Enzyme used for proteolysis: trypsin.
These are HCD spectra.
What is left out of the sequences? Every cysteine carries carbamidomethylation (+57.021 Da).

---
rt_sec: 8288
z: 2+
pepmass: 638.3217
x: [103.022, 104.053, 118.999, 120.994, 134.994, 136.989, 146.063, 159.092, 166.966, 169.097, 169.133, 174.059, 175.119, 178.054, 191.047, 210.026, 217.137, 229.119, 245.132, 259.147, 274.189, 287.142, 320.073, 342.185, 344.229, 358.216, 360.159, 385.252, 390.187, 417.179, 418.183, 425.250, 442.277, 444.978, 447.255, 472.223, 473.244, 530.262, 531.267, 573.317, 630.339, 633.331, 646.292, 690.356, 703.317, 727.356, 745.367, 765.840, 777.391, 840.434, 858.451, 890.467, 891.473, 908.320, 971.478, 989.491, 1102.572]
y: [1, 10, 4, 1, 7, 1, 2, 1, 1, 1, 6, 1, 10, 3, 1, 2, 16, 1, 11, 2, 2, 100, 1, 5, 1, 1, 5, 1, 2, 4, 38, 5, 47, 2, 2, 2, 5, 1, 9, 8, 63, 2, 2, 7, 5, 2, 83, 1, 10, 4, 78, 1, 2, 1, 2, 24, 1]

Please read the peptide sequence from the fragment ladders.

With a charge of 2+, the precursor at m/z 638.3217 amounts to 1274.629 Da as a neutral molecule.

We read the y series from the C-terminus, starting from water plus a proton (19.018):
y1 175.119: +156.101 = R
y2 274.189: +99.070 = V
y4 442.277: +168.088 = a gap, perhaps A + P
y5 573.317: +131.040 = M
y6 630.339: +57.022 = G
y7 745.367: +115.028 = D
y8 858.451: +113.084 = L/I
y9 989.491: +131.040 = M
y10 1102.572: +113.081 = L/I
Delta mass, final y ion to intact peptide (MH+): 173.06 = M with the terminal +42.01

The b ions, taken from the N-terminus, build up from a proton (1.007):
b1 174.059: +173.052 = M with the terminal +42.01
b2 287.142: +113.083 = L/I
b3 418.183: +131.041 = M
b4 531.267: +113.084 = L/I
b5 646.292: +115.025 = D
b6 703.317: +57.025 = G

Putting the steps together: (ac)-MLMLDGM<gap 168.088>VR. This is not a full sequence. Each L may be isoleucine.

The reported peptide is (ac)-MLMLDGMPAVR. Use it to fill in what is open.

PA accounts for the 168.088 gap (calc. 168.090).
Calculated mass 1274.619 Da; observed 1274.629 Da.

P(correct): 99%
Peak identities: 104.053 is immonium M; 146.063 is a(1); 169.097 is int(PA); 174.059 is b(1); 175.119 is y(1); 217.137 is int(LM-CO); 229.119 is int(LD); 245.132 is int(LM); 259.147 is a(2); 274.189 is y(2); 287.142 is b(2); 358.216 is int(LML); 360.159 is int(MLD); 390.187 is a(3); 417.179 is int(MLDG); 418.183 is b(3); 425.250 is y(4)-NH3; 442.277 is y(4); 473.244 is int(LMLD); 531.267 is b(4); 573.317 is y(5); 630.339 is y(6); 646.292 is b(5); 703.317 is b(6); 727.356 is y(7)-H2O; 745.367 is y(7); 840.434 is y(8)-H2O; 858.451 is y(8); 971.478 is y(9)-H2O; 989.491 is y(9); 1102.572 is y(10)